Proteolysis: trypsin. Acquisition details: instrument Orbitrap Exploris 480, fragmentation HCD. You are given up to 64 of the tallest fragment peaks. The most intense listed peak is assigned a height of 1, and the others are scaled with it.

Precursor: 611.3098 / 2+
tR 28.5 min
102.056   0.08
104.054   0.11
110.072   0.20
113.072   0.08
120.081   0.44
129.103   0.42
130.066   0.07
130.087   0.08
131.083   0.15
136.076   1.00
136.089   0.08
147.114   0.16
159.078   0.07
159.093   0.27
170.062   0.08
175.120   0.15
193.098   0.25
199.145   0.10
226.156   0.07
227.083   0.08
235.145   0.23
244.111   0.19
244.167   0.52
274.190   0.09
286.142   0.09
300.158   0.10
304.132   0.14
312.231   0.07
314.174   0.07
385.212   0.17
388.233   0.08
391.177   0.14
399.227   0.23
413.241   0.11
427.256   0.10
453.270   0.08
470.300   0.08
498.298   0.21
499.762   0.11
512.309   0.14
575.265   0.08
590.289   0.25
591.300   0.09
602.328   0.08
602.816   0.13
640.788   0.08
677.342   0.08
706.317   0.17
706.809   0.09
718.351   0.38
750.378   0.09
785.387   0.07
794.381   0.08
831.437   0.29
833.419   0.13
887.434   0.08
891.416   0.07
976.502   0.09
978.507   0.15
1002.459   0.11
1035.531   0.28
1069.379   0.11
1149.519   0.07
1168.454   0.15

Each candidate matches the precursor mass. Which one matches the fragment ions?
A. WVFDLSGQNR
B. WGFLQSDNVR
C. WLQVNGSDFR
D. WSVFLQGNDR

B, sequence WGFLQSDNVR. The counts of b and y ions that match are 2 for A, 10 for B, 4 for C and 2 for D.

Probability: 99%
Identified fragments:
ion	m/z
immonium F	120.081
immonium W	159.093
y1	175.120
b2	244.111
y2	274.190
y3	388.233
b3	391.177
y5	590.289
y6	718.351
y7	831.437
y8	978.507
y9	1035.531